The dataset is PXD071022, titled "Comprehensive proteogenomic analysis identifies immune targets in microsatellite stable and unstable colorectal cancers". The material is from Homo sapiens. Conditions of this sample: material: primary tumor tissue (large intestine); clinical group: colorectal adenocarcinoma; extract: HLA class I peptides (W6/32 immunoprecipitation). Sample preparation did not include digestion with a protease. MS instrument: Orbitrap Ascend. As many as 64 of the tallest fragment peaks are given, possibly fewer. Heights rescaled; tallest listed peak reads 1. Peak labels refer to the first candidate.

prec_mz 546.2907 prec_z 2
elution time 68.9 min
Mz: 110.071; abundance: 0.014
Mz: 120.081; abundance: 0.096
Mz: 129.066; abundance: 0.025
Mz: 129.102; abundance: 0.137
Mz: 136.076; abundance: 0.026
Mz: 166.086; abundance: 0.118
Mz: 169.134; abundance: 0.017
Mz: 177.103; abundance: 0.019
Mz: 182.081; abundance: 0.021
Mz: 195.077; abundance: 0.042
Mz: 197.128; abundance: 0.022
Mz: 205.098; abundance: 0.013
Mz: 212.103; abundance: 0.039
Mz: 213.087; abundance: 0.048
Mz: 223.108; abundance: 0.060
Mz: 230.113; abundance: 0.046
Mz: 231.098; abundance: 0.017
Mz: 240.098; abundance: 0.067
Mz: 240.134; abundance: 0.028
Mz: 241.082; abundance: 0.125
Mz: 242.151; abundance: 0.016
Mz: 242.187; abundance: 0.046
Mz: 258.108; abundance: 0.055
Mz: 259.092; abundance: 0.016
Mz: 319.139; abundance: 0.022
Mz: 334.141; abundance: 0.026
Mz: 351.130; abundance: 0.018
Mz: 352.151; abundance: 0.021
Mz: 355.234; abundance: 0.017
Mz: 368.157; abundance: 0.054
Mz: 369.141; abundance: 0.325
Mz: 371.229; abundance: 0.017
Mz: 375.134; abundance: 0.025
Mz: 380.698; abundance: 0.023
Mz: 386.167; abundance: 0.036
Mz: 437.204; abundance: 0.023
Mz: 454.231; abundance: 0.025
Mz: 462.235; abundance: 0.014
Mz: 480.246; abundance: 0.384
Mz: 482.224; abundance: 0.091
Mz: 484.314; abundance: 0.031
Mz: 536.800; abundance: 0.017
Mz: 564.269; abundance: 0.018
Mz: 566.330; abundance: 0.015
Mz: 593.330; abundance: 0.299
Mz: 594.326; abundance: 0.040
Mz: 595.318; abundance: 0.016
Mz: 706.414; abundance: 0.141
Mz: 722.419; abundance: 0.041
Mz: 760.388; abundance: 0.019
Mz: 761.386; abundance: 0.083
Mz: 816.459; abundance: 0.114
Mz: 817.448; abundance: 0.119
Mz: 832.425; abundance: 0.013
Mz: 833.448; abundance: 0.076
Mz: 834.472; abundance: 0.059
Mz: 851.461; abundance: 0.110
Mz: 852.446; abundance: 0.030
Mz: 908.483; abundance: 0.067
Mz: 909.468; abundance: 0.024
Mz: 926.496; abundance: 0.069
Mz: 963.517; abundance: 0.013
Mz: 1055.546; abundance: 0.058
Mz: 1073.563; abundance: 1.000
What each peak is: 166.086 -> y1, 223.108 -> y2, 352.151 -> y3, 480.246 -> y4, 593.330 -> y5, 706.414 -> y6, 834.472 -> y7, 963.517 -> y8, 258.108 -> b2, 386.167 -> b3, 926.496 -> b8, 205.098 -> y2-H2O, 334.141 -> y3-H2O, 462.235 -> y4-H2O, 816.459 -> y7-H2O, 817.448 -> y7-NH3, 240.098 -> b2-H2O, 241.082 -> b2-NH3, 368.157 -> b3-H2O, 369.141 -> b3-NH3, 482.224 -> b4-NH3, 594.326 -> b5-H2O, 722.419 -> b6-H2O, 851.461 -> b7-H2O, 852.446 -> b7-NH3, 908.483 -> b8-H2O, 909.468 -> b8-NH3, 230.113 -> a2, 242.151 -> int(QL), 242.187 -> int(LK), 355.234 -> int(QLL), 371.229 -> int(LKE), 484.314 -> int(LLKE), 120.081 -> imm. F
Best candidate: QEQLLKEGF
Match probability: 99%
PTMs: none
Formula: C49H78N12O16
Mass error: +0.9 ppm
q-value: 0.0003
Protein's organism: Homo sapiens
Observed mass: 1090.567 Da
Order taken from the database: none